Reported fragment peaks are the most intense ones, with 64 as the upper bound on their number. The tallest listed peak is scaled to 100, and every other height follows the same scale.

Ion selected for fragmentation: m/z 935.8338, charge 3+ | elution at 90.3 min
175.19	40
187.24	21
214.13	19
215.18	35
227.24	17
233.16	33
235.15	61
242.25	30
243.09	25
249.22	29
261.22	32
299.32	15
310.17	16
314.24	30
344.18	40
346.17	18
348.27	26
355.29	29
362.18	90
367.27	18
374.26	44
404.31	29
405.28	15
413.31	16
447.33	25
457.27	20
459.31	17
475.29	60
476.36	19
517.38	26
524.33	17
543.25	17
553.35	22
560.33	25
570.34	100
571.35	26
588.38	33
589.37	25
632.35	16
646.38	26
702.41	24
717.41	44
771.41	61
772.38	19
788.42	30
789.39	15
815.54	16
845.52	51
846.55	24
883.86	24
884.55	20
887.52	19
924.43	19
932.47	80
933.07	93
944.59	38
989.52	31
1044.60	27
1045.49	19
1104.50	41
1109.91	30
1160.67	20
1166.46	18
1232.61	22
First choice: LTM(ox)LLLQLPHIGQVQC(cam)GVW(diox)PAQVR (good)
Mods: oxidation on M3, carbamidomethylation on C16 and dioxidation on W19 | Molecular formula: C125H205N35O34S2 | Share of listed intensity explained: 50% | Bond coverage: 15 of 23 | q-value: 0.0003 | Observed mass: 2804.480 Da | Residues whose order the peaks leave open: L1-T2, Q7-L8, I11-V14, P20-V23
Fragment ions:
y1+: 175.19
a2+: 187.24
b2+: 215.18
b3-H2O+: 344.18
b3+: 362.18
a4+: 447.33
b4-H2O+: 457.27
b4+: 475.29
b4+ isotope: 476.36
y5-NH3+: 553.35
a5+: 560.33
y5+: 570.34
y5+ isotope: 571.35
b5+: 588.38
y18+++: 702.41
y6-NH3+: 771.41
y6-NH3+ isotope: 772.38
y6+: 788.42
y6+ isotope: 789.39
y14++: 815.54
y15++: 883.86
y7+: 887.52
y16++: 932.47
y8+: 944.59
y9+: 1104.50
y19++ or b19-H2O++: 1109.91
y20++: 1166.46
y10+: 1232.61

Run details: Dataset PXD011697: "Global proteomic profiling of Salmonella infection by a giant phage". Experimental condition: organism: Salmonella enterica serovar Typhimurium; material: cells; medium: M9CA medium with glucose. Digested with trypsin. Which instrument? Orbitrap Fusion Lumos. Fragment tolerance: 0.5 m/z.